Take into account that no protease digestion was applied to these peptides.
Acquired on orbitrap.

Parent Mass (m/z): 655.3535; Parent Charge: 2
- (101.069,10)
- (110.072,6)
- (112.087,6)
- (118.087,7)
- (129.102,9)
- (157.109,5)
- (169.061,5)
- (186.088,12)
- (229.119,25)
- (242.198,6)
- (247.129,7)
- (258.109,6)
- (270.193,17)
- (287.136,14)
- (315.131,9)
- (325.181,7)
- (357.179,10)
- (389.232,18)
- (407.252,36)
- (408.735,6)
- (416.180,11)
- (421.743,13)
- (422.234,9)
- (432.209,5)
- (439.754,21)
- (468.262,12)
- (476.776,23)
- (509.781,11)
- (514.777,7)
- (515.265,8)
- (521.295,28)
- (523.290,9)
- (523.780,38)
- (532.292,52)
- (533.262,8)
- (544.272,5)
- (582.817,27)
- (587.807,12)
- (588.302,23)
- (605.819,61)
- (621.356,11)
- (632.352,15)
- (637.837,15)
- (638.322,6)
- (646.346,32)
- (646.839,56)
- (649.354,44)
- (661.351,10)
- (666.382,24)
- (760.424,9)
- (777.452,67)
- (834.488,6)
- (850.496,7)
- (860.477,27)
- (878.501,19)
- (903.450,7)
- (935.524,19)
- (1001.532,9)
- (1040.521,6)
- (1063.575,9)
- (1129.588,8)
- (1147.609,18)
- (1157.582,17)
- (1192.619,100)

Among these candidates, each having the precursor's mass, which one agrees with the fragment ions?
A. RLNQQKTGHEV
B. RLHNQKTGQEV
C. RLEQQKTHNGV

B fits best.

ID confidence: 99%
Peak annotations: 110.072 [Imm-H]; 112.087 [Imm-R-NH3]; 118.087 [y1]; 186.088 [internal GQ]; 229.119 [y2-H2O]; 242.198 [a2]; 247.129 [y2]; 258.109 [internal QE]; 270.193 [b2]; 287.136 [internal TGQ]; 315.131 [internal GQE]; 325.181 [b5^2+]; 357.179 [y3-H2O]; 389.232 [b6^2+]; 407.252 [b3]; 416.180 [internal TGQE]; 432.209 [y4]; 439.754 [b7^2+]; 468.262 [b8^2+]; 521.295 [b4]; 523.290 [b9-H2O^2+]; 523.780 [b9-NH3^2+]; 532.292 [b9^2+]; 533.262 [y5]; 587.807 [b10-H2O^2+]; 588.302 [b10-NH3^2+]; 621.356 [a5]; 646.346 [parent-H2O^2+]; 646.839 [parent-NH3^2+]; 649.354 [b5]; 661.351 [y6]; 760.424 [b6-NH3]; 777.452 [b6]; 860.477 [b7-H2O]; 878.501 [b7]; 903.450 [y8]; 935.524 [b8]; 1040.521 [y9]; 1063.575 [b9]; 1192.619 [b10]